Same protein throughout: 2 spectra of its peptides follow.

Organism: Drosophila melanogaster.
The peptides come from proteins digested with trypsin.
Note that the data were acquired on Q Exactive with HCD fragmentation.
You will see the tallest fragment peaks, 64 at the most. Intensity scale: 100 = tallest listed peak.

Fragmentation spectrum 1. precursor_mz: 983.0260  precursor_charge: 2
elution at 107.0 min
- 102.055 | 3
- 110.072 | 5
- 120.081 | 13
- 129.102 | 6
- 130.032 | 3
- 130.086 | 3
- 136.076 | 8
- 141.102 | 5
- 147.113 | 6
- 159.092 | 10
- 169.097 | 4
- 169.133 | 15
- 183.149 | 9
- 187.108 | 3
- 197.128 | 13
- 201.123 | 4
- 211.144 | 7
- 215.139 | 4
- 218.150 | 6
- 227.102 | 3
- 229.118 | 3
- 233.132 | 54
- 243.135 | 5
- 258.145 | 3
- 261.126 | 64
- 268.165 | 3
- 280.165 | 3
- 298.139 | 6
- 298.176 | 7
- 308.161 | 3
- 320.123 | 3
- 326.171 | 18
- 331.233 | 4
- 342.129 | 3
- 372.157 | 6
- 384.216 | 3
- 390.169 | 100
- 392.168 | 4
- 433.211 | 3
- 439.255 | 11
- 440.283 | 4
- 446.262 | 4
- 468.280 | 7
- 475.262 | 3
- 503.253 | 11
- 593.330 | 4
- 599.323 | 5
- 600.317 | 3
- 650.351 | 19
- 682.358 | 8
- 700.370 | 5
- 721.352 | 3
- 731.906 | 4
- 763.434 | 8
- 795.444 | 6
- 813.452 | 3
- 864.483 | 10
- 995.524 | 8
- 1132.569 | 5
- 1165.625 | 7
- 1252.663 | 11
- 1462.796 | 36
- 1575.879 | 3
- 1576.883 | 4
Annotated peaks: 147.113: y1+ +K; 218.150: y2+ +A; 331.233: y3+ +I; 446.262: y4+ +D; 593.330: y5+ +F; 650.351: y6+ +G; 763.434: y7+ +I; 864.483: y8+ +T; 995.524: y9+ +M; 1165.625: y11+ +GL; 1252.663: y12+ +S; 1462.796: y14+ +PL; 731.906: y14++; 1575.879: y15+ +L; 261.126: b2+ +M[+15.9949]I; 390.169: b3+ +E; 503.253: b4+ +L; 129.102: y1-H2O+; 130.086: y1-NH3+; 201.123: y2-NH3+; 197.128: b2-CH4SO+; 326.171: b3-CH4SO+; 372.157: b3-H2O+; 439.255: b4-CH4SO+; 233.132: a2+; 475.262: a4+; 183.149: internal LP-CO; 211.144: internal LP; 215.139: internal TI; 229.118: internal DI; 243.135: internal IE; 258.145: internal LSG; 280.165: internal PLS-H2O; 298.176: internal PLS; 320.123: internal GFD; 433.211: internal IGFD; 468.280: internal PLSGL; 599.323: internal PLSGLM; 102.055: imm(E); 120.081: imm(F); 1576.883: y15+ isotope
Proposed sequence: M[+15.9949]IELPLSGLMTIGFDIAK
How sure: almost certain

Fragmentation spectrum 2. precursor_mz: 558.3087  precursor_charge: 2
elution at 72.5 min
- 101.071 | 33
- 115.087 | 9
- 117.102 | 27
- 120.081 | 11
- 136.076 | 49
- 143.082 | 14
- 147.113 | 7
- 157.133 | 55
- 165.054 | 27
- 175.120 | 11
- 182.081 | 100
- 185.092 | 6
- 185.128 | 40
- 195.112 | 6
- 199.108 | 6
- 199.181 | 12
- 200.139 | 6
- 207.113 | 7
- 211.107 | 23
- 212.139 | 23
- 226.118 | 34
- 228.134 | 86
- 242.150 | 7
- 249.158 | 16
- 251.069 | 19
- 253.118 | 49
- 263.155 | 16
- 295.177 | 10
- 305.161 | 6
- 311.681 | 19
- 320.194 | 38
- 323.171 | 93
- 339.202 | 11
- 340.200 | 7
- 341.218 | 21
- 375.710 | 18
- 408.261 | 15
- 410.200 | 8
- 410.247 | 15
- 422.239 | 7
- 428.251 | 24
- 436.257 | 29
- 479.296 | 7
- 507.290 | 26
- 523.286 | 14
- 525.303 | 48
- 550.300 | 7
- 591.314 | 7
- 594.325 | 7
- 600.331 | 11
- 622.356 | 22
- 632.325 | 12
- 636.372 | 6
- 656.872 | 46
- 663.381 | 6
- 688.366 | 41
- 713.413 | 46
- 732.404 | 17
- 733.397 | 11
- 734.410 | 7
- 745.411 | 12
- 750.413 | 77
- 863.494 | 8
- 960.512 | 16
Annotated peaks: 182.081: y1+ +Y; 253.118: y2+ +A; 591.314: y5+ +PQL; 688.366: y6+ +P; 228.134: b2+ +VQ; 341.218: b3+ +L; 428.251: b4+ +S; 525.303: b5+ +P; 622.356: b6+ +P; 750.413: b7+ +Q; 863.494: b8+ +L; 211.107: b2-NH3+; 507.290: b5-H2O+; 732.404: b7-H2O+; 200.139: a2+; 157.133: internal LA-CO; 185.092: internal SP; 185.128: internal LA; 195.112: internal PP; 226.118: internal PQ; 242.150: internal QL; 323.171: internal PPQ; 339.202: internal PQL; 410.200: internal SPPQ; 436.257: internal PPQL; 101.071: imm(Q); 136.076: imm(Y)
Proposed sequence: VQLSPPQLAY
How sure: almost certain

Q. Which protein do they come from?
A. Protein piwi (piwi, Q9VKM1).

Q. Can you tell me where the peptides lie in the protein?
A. MIELPLSGLMTIGFDIAK (600-617), VQLSPPQLAY (714-723).

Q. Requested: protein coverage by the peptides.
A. Sequence coverage is 3% (28 of 843 residues).